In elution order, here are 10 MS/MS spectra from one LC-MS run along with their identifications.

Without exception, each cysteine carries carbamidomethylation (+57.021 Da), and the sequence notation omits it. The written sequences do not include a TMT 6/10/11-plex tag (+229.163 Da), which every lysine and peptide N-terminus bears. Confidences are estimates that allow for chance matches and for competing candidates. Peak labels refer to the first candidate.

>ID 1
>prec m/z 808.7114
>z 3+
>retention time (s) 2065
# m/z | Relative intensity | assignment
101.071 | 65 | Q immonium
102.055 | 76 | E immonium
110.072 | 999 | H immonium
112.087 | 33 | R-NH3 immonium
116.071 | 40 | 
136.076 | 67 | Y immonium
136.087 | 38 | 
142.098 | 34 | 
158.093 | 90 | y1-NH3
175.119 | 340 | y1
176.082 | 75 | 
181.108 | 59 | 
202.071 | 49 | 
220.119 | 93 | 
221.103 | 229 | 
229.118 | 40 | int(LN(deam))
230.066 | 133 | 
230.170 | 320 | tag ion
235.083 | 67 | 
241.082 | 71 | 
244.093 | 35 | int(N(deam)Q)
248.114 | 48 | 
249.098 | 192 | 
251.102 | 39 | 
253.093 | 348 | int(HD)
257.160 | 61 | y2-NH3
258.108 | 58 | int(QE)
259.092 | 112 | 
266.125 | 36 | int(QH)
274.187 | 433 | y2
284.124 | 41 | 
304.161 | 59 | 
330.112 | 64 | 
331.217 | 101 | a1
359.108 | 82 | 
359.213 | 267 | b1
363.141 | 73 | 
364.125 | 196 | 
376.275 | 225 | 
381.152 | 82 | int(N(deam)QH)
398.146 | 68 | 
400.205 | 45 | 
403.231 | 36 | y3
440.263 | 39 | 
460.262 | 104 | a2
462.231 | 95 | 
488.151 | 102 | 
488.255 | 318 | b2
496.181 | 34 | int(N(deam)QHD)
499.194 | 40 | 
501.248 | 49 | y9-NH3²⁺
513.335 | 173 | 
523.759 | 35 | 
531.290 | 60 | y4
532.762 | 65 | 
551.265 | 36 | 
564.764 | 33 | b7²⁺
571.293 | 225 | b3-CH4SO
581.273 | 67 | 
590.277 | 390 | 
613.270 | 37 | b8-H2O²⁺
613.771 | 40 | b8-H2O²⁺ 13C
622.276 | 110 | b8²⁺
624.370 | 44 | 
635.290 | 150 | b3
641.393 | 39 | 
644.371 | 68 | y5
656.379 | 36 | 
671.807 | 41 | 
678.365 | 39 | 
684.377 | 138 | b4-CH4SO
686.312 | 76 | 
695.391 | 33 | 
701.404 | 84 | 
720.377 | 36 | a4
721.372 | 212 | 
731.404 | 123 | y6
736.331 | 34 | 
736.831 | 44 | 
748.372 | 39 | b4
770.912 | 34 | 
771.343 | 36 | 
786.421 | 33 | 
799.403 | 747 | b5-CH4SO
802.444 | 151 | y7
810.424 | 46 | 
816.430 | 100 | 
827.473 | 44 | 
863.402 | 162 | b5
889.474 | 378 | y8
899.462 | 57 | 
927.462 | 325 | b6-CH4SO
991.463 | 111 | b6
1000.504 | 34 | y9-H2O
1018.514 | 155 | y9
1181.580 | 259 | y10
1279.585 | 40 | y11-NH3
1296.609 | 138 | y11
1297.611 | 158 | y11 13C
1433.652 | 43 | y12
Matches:
1) EEM(ox)LN(deam)QHDYESASLQEVR [99%]
Modified residues: oxidation on M3 and deamidation on N5 | Precursor mass error: +0.4 ppm | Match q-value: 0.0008 | Protein: Alpha-actinin-3 (Actn3, O88990) | Observed mass: 2423.112 Da

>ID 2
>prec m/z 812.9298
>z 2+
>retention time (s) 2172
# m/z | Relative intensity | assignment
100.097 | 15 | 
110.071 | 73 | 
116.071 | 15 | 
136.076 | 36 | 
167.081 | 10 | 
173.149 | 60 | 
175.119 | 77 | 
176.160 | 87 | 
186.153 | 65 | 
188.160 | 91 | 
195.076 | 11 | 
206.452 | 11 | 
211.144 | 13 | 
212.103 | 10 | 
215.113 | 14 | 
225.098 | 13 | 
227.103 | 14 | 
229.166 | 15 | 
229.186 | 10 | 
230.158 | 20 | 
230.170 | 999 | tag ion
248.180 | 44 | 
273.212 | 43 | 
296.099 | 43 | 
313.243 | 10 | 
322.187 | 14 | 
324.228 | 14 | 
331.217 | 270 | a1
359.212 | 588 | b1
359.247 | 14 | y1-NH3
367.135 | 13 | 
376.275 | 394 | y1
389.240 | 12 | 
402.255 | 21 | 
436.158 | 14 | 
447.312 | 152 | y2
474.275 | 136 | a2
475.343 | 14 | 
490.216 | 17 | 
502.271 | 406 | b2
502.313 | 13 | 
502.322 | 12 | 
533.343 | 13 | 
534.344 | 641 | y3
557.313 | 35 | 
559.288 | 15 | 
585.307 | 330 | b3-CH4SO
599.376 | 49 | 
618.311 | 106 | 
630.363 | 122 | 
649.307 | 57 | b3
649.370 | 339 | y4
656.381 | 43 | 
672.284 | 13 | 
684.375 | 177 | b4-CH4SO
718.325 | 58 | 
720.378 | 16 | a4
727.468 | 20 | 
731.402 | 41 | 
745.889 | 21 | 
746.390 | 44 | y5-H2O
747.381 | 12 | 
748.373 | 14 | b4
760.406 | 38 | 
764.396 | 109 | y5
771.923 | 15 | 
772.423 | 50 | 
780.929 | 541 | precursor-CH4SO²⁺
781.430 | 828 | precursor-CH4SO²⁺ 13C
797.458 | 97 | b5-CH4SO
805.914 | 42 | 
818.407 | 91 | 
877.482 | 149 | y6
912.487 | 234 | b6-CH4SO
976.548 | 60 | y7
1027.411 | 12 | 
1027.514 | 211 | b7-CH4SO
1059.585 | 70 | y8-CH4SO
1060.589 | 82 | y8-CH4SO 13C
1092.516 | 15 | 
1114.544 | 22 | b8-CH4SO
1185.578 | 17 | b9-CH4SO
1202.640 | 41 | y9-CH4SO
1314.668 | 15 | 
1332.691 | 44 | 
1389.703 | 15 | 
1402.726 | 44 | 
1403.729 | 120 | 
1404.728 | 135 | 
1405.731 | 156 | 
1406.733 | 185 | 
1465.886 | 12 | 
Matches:
1) EE(me)M(ox)VLDDSAK [90%]
Modified residues: methylation on E2 and oxidation on M3 | Precursor mass error: +1.2 ppm | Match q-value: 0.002 | Protein: Sarcoplasmic/endoplasmic reticulum calcium ATPase 1 (Atp2a1, Q8R429) | Observed mass: 1623.845 Da

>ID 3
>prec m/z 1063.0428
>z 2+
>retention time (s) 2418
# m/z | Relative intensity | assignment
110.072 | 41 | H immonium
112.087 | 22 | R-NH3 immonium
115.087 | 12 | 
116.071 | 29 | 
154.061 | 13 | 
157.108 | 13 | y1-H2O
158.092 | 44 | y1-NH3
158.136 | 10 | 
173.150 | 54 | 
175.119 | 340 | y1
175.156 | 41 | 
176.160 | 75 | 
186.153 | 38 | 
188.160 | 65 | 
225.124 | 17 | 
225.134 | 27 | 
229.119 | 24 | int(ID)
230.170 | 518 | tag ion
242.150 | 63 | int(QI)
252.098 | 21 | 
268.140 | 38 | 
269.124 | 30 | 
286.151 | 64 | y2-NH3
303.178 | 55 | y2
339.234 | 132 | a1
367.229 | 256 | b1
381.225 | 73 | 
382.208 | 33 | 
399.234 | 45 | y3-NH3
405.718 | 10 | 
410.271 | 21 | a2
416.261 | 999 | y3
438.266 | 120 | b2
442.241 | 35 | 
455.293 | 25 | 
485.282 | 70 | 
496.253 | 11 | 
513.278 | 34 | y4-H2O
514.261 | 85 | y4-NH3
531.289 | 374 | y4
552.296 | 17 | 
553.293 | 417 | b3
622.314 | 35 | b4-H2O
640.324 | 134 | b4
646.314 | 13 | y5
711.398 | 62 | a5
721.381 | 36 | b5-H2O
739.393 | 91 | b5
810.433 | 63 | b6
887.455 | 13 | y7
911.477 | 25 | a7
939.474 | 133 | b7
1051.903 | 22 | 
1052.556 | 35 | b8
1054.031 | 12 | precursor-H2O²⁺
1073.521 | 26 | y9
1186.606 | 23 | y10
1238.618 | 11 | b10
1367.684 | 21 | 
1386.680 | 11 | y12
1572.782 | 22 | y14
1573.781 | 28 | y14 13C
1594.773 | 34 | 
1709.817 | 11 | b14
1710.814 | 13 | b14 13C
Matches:
1) HADSVAELGEQIDN(deam)LQR [99%]
Modified residues: deamidation on N14 | Precursor mass error: +2.8 ppm | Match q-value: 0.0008 | Observed mass: 2124.071 Da

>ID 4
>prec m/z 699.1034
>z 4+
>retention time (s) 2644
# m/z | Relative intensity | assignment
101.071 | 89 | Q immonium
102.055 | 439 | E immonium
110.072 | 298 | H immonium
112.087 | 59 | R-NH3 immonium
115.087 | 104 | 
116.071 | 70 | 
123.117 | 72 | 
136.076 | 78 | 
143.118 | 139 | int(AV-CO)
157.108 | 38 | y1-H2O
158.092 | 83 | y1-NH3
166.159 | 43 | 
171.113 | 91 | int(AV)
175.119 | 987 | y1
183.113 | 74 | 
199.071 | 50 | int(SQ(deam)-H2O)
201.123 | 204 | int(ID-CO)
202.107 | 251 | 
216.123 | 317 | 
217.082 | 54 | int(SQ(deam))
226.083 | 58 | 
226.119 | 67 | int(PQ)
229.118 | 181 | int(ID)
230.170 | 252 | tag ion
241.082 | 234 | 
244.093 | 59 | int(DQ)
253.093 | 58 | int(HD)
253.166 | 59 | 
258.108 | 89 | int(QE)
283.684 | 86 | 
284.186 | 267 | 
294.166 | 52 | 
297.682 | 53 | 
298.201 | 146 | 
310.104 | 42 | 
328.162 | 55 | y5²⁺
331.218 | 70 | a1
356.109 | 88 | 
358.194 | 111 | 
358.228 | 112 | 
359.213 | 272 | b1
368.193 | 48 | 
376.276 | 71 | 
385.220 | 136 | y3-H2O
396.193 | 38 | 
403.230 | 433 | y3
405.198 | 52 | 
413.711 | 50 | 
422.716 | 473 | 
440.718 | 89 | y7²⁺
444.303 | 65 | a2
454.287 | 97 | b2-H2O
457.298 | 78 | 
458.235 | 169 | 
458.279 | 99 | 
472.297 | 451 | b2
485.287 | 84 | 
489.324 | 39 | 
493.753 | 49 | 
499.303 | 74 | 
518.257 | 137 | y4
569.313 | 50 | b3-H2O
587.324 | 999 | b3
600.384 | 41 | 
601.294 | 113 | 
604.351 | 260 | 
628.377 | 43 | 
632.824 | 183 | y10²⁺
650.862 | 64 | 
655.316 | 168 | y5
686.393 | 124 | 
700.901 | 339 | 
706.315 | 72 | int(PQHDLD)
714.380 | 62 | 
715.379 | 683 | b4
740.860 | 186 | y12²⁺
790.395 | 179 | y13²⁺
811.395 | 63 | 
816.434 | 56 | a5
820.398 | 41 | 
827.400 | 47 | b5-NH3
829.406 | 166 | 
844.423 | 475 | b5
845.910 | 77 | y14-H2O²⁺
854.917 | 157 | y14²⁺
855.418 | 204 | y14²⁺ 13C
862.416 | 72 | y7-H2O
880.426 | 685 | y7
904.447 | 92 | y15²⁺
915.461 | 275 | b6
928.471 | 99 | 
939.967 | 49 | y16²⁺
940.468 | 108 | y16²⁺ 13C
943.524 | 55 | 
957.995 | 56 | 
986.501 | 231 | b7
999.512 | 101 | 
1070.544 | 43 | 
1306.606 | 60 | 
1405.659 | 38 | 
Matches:
1) EIDQEAAVEVSQ(deam)LRDPQHDLDR [95%]
Modified residues: deamidation on Q12 | Precursor mass error: +2.3 ppm | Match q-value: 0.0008 | Protein: Cytochrome b-c1 complex subunit Rieske, mitochondrial (Uqcrfs1, Q9CR68) | Observed mass: 2792.384 Da

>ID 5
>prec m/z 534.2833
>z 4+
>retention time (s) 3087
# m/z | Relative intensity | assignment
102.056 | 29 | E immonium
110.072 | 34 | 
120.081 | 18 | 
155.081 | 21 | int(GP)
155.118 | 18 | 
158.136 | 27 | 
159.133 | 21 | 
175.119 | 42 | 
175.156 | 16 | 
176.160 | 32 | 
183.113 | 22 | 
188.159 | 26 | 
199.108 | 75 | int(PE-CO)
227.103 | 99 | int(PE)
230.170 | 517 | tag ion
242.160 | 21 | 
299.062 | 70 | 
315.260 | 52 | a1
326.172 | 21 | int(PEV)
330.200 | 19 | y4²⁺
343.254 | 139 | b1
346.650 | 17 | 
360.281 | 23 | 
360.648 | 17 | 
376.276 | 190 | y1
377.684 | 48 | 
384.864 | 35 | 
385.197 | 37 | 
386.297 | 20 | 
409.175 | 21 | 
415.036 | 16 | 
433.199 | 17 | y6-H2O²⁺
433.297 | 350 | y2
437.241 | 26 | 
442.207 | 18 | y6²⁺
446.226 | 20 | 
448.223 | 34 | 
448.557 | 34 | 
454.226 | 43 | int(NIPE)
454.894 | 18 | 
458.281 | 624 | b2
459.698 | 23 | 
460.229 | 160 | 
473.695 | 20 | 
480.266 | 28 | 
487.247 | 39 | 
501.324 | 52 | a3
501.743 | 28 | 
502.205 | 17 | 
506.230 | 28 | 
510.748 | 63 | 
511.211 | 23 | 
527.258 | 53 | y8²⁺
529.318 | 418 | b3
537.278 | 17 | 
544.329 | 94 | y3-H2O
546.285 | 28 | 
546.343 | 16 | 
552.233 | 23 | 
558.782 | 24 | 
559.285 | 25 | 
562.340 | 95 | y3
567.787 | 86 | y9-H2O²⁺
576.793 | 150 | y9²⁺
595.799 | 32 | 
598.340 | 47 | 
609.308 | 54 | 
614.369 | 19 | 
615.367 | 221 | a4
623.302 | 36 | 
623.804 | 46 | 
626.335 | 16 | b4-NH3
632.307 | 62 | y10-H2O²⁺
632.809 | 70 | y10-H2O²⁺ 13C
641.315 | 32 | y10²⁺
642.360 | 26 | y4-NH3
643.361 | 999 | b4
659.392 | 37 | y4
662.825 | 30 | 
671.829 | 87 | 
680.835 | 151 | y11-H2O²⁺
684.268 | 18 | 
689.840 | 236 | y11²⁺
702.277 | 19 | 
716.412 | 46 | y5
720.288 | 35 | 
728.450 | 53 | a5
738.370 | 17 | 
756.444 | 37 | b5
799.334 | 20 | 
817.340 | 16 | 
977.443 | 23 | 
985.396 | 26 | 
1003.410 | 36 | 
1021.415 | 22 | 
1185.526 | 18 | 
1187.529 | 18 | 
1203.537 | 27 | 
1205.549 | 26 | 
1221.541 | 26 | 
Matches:
1) LDANIPEVAVEGPEGK plus a calcium ion in place of two protons (+37.947 Da), site not determined [90%]
Protein: AHNAK nucleoprotein (Ahnak, E9Q616) | Observed mass: 2133.104 Da

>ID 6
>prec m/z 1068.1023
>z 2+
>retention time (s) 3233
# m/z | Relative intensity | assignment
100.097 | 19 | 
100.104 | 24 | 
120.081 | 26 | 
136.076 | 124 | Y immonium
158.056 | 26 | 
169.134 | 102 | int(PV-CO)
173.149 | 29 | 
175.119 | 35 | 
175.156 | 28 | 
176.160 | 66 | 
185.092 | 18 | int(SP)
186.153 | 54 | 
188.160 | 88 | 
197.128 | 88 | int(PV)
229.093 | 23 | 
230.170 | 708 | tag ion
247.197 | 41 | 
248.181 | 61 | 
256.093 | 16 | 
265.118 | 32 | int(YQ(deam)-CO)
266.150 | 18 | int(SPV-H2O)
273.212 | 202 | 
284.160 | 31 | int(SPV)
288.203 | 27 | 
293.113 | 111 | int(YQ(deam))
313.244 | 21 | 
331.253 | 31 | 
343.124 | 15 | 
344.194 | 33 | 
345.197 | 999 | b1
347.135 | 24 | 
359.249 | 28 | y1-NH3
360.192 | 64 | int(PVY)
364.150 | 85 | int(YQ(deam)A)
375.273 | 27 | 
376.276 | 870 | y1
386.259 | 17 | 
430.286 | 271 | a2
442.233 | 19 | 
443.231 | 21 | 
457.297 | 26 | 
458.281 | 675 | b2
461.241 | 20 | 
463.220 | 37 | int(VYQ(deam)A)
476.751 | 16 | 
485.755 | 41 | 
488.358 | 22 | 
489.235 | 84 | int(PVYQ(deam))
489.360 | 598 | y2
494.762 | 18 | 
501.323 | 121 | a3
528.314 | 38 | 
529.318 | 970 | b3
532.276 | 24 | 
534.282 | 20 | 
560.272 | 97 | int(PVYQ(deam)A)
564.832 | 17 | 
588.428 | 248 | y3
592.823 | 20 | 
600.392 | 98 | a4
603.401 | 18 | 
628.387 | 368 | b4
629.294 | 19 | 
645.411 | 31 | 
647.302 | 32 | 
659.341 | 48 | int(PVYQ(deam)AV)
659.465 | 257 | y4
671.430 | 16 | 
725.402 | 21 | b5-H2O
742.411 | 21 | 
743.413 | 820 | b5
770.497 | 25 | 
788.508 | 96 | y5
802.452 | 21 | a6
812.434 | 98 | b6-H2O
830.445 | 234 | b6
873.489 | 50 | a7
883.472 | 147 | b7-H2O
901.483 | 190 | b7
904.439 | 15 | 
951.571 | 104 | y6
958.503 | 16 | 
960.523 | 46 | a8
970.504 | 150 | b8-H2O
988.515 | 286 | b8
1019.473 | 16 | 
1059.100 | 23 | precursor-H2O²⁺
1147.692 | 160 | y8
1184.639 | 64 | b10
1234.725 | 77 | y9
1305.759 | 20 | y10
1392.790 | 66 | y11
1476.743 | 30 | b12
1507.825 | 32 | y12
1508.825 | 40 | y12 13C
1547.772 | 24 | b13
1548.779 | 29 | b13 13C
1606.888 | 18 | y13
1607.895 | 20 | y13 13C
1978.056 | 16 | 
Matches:
1) DLAVDSASPVYQ(deam)AVIK [99%]
Modified residues: deamidation on Q12 | Precursor mass error: -1.3 ppm | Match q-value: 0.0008 | Protein: LIM domain-binding protein 3 (Ldb3, Q9JKS4) | Observed mass: 2134.190 Da

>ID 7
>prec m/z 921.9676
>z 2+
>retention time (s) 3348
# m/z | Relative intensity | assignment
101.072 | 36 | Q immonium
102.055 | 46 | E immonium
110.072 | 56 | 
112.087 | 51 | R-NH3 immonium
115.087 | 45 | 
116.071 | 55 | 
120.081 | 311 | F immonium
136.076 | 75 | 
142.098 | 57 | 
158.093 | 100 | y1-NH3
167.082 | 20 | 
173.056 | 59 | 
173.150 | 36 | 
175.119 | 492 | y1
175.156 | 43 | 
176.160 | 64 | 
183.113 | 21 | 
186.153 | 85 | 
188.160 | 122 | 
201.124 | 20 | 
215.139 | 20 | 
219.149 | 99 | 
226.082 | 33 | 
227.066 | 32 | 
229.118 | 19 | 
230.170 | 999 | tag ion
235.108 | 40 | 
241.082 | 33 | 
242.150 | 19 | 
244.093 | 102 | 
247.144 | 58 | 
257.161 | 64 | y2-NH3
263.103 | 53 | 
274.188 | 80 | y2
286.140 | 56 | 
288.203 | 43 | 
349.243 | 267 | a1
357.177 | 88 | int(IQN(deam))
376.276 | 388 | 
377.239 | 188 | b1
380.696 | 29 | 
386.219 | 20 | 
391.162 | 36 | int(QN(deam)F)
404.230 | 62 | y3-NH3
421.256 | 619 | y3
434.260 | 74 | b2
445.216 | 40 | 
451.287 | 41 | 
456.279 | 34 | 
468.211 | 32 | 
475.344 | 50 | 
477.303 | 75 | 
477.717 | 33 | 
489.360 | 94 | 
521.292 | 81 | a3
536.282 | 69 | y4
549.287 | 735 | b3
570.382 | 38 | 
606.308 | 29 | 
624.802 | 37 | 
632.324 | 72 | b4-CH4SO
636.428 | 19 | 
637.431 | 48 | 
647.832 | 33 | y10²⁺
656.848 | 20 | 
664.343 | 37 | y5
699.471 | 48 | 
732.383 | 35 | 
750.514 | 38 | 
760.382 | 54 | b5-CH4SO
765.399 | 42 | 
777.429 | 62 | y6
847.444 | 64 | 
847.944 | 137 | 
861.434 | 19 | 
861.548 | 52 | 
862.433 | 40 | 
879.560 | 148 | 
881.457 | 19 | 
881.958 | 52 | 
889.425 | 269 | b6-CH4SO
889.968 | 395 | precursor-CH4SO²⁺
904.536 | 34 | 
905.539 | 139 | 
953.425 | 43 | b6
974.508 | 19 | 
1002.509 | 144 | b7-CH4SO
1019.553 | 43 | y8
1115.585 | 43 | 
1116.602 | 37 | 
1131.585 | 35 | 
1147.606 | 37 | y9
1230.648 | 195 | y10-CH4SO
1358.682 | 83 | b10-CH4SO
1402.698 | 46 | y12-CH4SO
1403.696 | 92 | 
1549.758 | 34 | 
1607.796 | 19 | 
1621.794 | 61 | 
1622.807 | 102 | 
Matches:
1) FGDM(ox)QEIIQN(deam)FVR [99%]
Modified residues: oxidation on M4 and deamidation on N10 | Precursor mass error: +1.2 ppm | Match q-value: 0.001 | Observed mass: 1841.921 Da

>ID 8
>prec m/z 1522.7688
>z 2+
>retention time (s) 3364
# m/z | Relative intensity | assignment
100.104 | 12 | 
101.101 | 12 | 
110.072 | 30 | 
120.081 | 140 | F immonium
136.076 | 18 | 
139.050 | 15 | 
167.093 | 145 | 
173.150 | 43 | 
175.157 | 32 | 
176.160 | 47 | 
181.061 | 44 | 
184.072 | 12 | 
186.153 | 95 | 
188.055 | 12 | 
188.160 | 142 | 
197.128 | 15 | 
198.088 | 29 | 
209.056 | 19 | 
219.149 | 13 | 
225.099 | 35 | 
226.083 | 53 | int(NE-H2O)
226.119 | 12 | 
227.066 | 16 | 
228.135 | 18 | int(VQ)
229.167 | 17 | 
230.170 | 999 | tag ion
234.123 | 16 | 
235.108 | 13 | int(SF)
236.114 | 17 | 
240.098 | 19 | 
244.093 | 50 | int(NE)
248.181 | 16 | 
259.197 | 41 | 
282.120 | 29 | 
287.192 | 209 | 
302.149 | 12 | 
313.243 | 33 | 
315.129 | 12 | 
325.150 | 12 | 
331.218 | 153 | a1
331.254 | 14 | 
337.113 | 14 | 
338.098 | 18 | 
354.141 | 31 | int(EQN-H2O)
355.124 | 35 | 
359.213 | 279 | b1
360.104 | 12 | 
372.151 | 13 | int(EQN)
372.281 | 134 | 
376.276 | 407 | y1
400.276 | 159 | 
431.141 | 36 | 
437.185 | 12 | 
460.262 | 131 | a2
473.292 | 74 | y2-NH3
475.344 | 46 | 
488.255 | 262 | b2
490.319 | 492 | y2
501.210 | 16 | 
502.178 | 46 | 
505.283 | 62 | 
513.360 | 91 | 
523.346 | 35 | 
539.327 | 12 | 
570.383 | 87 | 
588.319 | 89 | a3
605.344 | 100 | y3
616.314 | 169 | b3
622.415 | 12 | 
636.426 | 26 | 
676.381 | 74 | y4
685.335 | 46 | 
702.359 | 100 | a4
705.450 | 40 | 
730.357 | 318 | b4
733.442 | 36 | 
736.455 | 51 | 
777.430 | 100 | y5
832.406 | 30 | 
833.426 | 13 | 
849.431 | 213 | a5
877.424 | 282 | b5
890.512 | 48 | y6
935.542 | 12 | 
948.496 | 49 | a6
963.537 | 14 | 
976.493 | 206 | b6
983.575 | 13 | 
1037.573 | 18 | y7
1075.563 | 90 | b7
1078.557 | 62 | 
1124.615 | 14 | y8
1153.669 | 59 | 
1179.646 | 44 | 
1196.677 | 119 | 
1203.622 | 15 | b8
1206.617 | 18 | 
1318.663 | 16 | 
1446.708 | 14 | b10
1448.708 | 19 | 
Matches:
1) EEQNFVVQNEINNMSFLTADNK as its M+2 isotope [95%]
Modified residues: only the fixed ones | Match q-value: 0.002 | Protein: Ryanodine receptor 1 (Ryr1, E9PZQ0) | Observed mass: 3043.523 Da (M+2 peak)

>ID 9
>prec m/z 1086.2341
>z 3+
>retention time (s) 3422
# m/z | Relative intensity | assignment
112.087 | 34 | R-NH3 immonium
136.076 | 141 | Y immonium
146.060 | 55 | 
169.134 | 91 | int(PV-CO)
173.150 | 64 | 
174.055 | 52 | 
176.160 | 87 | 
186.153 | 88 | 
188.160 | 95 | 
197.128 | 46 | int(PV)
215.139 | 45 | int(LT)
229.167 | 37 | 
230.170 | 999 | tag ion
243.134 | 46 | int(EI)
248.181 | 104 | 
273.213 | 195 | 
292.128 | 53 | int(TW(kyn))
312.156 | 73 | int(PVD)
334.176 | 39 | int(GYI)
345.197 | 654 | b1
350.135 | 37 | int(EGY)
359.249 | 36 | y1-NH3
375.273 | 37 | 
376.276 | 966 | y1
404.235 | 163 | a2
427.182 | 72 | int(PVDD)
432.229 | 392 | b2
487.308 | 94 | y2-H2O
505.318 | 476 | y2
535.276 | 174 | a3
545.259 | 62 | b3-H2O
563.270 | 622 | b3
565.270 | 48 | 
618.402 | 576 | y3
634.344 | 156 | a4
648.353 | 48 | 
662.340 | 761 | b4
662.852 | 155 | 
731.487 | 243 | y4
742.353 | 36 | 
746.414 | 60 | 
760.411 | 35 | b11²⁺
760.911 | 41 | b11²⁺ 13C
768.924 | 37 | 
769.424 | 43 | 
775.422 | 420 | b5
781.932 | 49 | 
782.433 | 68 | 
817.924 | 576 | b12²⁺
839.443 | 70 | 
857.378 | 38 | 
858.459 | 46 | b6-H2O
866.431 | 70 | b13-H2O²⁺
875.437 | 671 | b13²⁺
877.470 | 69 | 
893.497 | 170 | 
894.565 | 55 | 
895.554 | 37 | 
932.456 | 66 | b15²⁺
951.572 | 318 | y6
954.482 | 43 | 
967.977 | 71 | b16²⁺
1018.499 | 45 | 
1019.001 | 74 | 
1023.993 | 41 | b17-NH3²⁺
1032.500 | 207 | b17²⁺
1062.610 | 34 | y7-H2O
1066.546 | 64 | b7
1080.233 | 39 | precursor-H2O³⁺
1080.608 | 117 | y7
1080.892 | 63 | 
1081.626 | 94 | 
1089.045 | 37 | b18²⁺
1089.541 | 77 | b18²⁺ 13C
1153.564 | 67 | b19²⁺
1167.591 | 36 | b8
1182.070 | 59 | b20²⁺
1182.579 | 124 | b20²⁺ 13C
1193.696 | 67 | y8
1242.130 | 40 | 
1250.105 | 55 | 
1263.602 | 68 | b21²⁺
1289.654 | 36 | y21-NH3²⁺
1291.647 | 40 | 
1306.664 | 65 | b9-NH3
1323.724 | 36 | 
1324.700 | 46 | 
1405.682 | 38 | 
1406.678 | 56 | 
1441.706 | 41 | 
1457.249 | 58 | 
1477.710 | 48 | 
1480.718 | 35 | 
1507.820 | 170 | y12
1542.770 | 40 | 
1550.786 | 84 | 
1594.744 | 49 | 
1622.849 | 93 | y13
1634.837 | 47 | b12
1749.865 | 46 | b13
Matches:
1) DSMVLTW(kyn)TRPVDDGGAEIEGYILEK [90%]
Modified residues: oxidation to kynurenine on W7 | Precursor mass error: +2.0 ppm | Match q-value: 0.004 | Protein: Titin (Ttn, A2ASS6) | Observed mass: 3255.680 Da

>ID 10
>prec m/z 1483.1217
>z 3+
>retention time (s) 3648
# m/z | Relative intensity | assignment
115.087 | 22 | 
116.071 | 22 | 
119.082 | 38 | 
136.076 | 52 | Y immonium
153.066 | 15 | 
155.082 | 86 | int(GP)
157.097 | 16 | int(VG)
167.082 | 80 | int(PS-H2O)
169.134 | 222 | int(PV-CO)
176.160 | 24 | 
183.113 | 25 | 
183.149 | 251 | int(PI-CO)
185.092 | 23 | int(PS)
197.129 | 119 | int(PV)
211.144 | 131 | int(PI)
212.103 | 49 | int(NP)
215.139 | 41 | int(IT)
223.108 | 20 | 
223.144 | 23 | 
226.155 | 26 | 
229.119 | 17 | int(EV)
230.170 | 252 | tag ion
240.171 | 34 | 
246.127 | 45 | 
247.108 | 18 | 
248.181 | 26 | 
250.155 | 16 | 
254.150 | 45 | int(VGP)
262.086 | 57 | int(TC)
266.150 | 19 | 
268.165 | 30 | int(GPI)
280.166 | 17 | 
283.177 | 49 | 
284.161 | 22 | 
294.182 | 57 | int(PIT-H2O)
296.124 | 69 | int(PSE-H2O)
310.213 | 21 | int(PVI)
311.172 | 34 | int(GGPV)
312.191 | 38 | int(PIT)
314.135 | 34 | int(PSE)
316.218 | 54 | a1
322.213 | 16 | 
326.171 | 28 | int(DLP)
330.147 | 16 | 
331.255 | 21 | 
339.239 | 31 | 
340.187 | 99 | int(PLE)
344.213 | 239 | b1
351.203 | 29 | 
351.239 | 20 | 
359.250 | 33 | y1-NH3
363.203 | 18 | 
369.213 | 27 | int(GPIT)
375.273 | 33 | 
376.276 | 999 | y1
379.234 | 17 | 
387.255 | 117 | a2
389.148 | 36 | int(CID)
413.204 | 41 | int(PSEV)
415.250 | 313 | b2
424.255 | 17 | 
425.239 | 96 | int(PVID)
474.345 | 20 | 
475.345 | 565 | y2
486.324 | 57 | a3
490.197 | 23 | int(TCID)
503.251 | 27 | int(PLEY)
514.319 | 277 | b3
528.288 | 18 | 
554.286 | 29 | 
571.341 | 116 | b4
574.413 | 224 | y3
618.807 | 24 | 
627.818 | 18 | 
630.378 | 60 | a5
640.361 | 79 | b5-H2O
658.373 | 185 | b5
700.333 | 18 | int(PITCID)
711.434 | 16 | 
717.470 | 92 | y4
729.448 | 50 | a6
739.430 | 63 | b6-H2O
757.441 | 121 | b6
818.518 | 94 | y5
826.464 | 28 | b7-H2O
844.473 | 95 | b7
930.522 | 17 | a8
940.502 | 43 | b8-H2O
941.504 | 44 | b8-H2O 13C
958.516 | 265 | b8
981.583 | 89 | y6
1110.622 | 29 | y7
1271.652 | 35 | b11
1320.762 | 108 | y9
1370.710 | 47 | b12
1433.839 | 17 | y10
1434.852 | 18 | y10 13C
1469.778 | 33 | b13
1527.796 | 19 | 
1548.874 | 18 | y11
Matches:
1) NAVGSVSNPSEVVGPITCIDSYGGPVIDLPLEYTE(me)VVK [90%]
Modified residues: methylation on E35 | Precursor mass error: +3.3 ppm | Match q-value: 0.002 | Protein: Titin (Ttn, A2ASS6) | Observed mass: 4446.343 Da

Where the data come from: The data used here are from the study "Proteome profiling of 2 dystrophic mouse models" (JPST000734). This sample is of Mus musculus origin. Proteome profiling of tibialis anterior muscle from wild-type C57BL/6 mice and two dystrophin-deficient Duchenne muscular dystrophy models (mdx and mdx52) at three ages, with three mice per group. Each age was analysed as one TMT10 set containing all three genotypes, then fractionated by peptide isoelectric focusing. Conditions of this sample: strain: C57BL/6 background; material: tibialis anterior muscle; health: mixed: healthy and Duchenne muscular dystrophy models; time: 80 weeks of age; multiplexed genotypes: wild type, mdx, mdx52 (3 mice each); fraction: IEF fraction 16. The proteins had been digested by trypsin. Peptides were fragmented with HCD and the spectra were recorded on Q Exactive.